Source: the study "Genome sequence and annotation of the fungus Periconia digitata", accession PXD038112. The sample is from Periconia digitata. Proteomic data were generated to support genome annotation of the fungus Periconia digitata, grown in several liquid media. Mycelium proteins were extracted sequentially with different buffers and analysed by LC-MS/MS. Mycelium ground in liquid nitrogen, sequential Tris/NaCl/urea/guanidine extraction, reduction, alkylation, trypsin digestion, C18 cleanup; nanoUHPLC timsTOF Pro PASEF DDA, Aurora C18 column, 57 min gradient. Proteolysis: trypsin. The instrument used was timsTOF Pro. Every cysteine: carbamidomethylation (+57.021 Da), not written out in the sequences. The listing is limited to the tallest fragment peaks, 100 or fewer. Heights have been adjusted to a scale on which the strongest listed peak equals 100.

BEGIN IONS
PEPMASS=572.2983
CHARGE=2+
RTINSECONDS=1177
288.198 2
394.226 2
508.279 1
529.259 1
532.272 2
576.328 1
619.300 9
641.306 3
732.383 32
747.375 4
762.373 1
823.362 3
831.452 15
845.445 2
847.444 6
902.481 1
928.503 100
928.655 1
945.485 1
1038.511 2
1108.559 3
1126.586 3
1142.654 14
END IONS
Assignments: 288.198 [y2+ +LR] | 532.272 [y4+ +ED] | 619.300 [y5+ +S] | 732.383 [y6+ +L] | 831.452 [y7+ +V] | 928.503 [y8+ +P] | 641.306 [int(PVLSED)]
Candidate peptides:
* SQPVLSEDLR, confident, 99%
PTMs: none | Elemental formula: C48H82N14O18 | Error: -9.7 ppm | Matched intensity: 78% | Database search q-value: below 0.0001 | Protein's organism: Periconia digitata | Observed mass: 1142.582 Da